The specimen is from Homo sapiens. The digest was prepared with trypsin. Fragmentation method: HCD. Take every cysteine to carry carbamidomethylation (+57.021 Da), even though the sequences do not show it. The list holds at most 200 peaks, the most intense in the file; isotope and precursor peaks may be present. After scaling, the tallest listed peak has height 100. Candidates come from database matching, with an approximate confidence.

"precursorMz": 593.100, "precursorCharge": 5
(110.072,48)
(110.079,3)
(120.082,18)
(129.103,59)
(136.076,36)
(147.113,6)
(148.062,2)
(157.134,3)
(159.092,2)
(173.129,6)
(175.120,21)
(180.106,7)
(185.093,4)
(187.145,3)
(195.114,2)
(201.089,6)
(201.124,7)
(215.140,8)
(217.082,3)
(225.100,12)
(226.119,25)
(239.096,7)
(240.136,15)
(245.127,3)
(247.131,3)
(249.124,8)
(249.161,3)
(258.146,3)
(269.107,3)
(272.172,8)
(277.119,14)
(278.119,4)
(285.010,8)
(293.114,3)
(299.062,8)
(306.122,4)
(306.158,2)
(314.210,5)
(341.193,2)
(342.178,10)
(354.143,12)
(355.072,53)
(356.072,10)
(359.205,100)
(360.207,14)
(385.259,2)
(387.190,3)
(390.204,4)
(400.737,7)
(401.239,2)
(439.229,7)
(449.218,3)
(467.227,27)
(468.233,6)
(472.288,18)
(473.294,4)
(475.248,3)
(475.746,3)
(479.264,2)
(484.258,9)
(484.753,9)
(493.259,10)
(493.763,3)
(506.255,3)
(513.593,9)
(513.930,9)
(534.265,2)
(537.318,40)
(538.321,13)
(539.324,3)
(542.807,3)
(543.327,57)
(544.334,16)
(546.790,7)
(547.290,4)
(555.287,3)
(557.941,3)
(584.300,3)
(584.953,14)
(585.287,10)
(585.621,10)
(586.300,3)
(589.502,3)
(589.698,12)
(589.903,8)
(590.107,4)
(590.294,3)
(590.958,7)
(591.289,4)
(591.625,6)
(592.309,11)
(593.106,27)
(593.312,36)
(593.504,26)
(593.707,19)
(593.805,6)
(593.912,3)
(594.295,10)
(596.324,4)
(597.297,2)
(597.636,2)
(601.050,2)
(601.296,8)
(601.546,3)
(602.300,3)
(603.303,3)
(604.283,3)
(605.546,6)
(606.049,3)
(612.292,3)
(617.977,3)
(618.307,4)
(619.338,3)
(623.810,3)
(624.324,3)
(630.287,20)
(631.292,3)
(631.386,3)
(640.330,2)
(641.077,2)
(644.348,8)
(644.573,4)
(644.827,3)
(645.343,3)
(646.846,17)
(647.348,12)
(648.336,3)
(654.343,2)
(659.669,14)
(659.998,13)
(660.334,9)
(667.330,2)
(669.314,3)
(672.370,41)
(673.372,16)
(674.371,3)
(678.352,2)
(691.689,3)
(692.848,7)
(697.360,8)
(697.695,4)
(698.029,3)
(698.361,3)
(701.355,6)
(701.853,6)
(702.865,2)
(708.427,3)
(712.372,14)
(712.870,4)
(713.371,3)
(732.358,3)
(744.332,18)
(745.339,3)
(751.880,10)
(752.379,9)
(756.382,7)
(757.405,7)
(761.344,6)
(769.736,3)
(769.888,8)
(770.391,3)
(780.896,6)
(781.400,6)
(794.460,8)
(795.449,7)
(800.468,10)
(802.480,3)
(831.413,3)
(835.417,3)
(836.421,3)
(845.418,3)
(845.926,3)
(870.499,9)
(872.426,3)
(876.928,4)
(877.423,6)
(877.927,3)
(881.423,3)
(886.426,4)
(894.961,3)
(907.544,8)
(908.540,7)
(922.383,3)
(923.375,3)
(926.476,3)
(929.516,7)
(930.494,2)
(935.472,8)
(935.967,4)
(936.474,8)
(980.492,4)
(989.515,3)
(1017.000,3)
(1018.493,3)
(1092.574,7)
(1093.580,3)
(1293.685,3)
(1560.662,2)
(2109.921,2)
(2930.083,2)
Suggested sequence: HSEIYNKLSTVEHMTVYEKEAIPSR (strong, 90%)
Formula: C130H205N35O42S; Calculated monoisotopic mass: 2960.4702 Da; Intensity explained: 60%; Backbone bonds with an ion: 21 of 24; Residues the ladder does not order: H1-S2, S9-T10, P23-S24
Peak annotations:
immonium H: 110.072
immonium Y: 136.076
int(LS-CO): 173.129
y(1): 175.120
y(3)^2+: 180.106
int(PS): 185.093
int(EA): 201.089
int(LS): 201.124
int(SE): 217.082
b(2): 225.100
int(EK-H2O): 240.136
y(2)-NH3: 245.127
int(EK): 258.146
int(HM): 269.107
y(5)^2+: 272.172
int(YE): 293.114
y(3)-H2O: 341.193
y(3)-NH3: 342.178
b(3): 354.143
y(3): 359.205
y(3) isotope: 360.207
int(EKE): 387.190
y(7)^2+: 400.737
int(LSTV): 401.239
a(4): 439.229
b(4)-H2O: 449.218
b(4): 467.227
b(4) isotope: 468.233
y(4): 472.288
y(4) isotope: 473.294
y(12)^3+: 475.248
b(8)-H2O^2+: 484.258
b(8)-NH3^2+: 484.753
b(8)^2+: 493.259
b(8)^2+ isotope: 493.763
b(13)^3+: 513.593
b(13)^3+ isotope: 513.930
y(5): 543.327
y(5) isotope: 544.334
y(9)^2+: 546.790
y(9)^2+ isotope: 547.290
prec-H2O^5+: 589.502
prec-NH3^5+: 589.698
prec-NH3^5+ isotope: 589.903
prec-NH3^5+ 2nd isotope: 590.107
b(15)^3+: 590.958
b(15)^3+ isotope: 591.289
b(15)^3+ 2nd isotope: 591.625
prec^5+: 593.106
prec^5+ isotope: 593.312
y(10)^2+: 596.324
a(5): 602.300
b(5)-H2O: 612.292
b(5): 630.287
b(5) isotope: 631.292
y(11)^2+: 646.846
y(11)^2+ isotope: 647.348
y(17)^3+: 659.669
y(17)^3+ isotope: 659.998
y(17)^3+ 2nd isotope: 660.334
y(6): 672.370
y(6) isotope: 673.372
y(6) 2nd isotope: 674.371
b(12)-NH3^2+: 692.848
y(18)^3+: 697.360
y(18)^3+ isotope: 697.695
y(18)^3+ 2nd isotope: 698.029
y(18)^3+ 3rd isotope: 698.361
b(12)^2+: 701.355
b(12)^2+ isotope: 701.853
y(12)^2+: 712.372
y(12)^2+ isotope: 712.870
y(12)^2+ 2nd isotope: 713.371
b(6): 744.332
b(6) isotope: 745.339
b(13)^2+: 769.888
b(13)^2+ isotope: 770.391
y(13)^2+: 780.896
y(13)^2+ isotope: 781.400
y(7): 800.468
b(14)^2+: 835.417
y(14)^2+: 845.418
y(14)^2+ isotope: 845.926
b(7): 872.426
b(15)-H2O^2+: 876.928
b(15)-NH3^2+: 877.423
b(15)-NH3^2+ isotope: 877.927
y(15)-NH3^2+: 886.426
y(15)^2+: 894.961
b(16)-H2O^2+: 926.476
y(8): 929.516
b(16)^2+: 935.472
b(16)^2+ isotope: 935.967
y(16)-H2O^2+: 936.474
y(17)-NH3^2+: 980.492
b(17)^2+: 1017.000
y(9): 1092.574
y(9) isotope: 1093.580